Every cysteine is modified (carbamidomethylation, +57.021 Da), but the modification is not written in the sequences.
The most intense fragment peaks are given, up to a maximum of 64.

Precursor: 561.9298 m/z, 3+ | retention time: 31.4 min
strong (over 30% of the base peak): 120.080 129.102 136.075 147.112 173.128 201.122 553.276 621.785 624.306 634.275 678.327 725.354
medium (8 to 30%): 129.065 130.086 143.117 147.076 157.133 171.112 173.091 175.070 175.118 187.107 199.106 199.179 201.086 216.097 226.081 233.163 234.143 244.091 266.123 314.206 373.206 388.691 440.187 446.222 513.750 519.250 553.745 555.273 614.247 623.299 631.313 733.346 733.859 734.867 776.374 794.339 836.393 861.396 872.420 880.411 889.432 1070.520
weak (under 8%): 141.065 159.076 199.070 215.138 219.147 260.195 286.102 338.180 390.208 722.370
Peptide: SSSSHQPTFTASQYR - 99%
Modifications: none
Chemical formula: C71H106N22O26
Calculated mass: 1682.7649 Da
Precursor mass error: +1.6 ppm
Matched intensity: 30%
Backbone bonds with an ion: 7 of 14
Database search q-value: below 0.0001
Precursor neutral mass: 1682.768 Da
Residues whose order the peaks leave open: S3-Q6, P7-T8, A11-Q13
Marked peaks: y1 175.118, y2 338.180, y5 624.306, y6 725.354, y7 872.420, y9 1070.520, b2 175.070, b6 614.247, b3-H2O 244.091, b8-H2O 794.339, a2 147.076, int(SSHQ) 440.187, F immonium 120.080, Y immonium 136.075

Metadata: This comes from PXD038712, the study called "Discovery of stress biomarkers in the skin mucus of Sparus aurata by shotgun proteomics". Sample origin: Sparus aurata. Conditions of this sample: material: skin mucus; treatment: hypoxia. Proteins were proteolysed with trypsin. Run on Q Exactive.